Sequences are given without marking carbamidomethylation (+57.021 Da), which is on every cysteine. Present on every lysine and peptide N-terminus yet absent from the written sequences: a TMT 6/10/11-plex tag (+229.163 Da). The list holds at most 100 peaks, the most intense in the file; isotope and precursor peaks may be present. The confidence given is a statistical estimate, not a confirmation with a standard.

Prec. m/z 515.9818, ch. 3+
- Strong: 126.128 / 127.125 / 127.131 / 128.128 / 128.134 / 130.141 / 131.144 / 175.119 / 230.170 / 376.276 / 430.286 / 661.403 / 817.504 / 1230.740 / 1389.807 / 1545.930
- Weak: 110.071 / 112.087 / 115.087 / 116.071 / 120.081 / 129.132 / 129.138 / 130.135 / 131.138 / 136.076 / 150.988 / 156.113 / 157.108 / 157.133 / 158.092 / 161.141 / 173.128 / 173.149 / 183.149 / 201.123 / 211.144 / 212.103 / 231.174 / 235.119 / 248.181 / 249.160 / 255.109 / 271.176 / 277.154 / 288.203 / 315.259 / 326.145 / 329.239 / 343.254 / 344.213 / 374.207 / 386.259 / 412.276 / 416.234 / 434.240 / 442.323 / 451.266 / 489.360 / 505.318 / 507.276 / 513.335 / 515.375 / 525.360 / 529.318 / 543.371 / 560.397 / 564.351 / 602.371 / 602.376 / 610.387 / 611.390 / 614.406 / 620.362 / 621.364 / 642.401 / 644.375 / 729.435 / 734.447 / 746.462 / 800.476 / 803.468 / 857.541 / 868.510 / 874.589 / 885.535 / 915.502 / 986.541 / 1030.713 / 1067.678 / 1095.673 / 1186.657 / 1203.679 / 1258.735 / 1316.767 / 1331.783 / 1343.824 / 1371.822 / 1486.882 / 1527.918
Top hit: LSIADRPLYLR
Assignment confidence: 99%
Mods: only the fixed ones; Share of listed intensity explained: 75%; Backbone bonds with an ion: 10 of 10; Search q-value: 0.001; From protein: Ras association domain-containing protein 5 (RASSF5, Q8WWW0); Residues: 335-345; Taxon: Homo sapiens
Ion assignments:
immonium R-NH3 112.087
tag reporter 126.128
tag reporter 127.125
tag reporter 127.131
tag reporter 128.128
tag reporter 128.134
tag reporter 129.132
tag reporter 129.138
tag reporter 130.135
tag reporter 130.141
tag reporter 131.138
tag reporter 131.144
immonium Y 136.076
y1-H2O 157.108
y1-NH3 158.092
internal SI-CO 173.128
y1 175.119
internal PL-CO 183.149
internal SI 201.123
internal PL 211.144
tag ion 230.170
tag ion isotope 231.174
internal LY-CO 249.160
y2-NH3 271.176
internal LY 277.154
y2 288.203
a1 315.259
b1 343.254
internal PLY 374.207
b2-H2O 412.276
b2 430.286
y3-NH3 434.240
y3 451.266
b3-H2O 525.360
b3 543.371
y4 564.351
b4 614.406
b9-NH3 2+ 621.364
y5-NH3 644.375
y5 661.403
b5 729.435
y6-NH3 800.476
y6 817.504
a6 857.541
b6-NH3 868.510
b6 885.535
y7-NH3 915.502
y8-NH3 986.541
a8 1067.678
b8 1095.673
y10-NH3 1186.657
y10 1203.679
a9 1230.740
b9 1258.735
a10 1343.824
b10 1371.822
parent 1545.930

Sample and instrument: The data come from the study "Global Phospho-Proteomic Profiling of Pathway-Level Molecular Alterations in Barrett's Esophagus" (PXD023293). The sample originates from Homo sapiens. Sample conditions: material: esophageal biopsy; multiplexed: Barrett's esophagus, paired adjacent normal and non-Barrett's control biopsies. Peptides were generated by digestion with trypsin. Instrument = Q Exactive HF-X. Note that fragments of known charge are reported as if singly charged.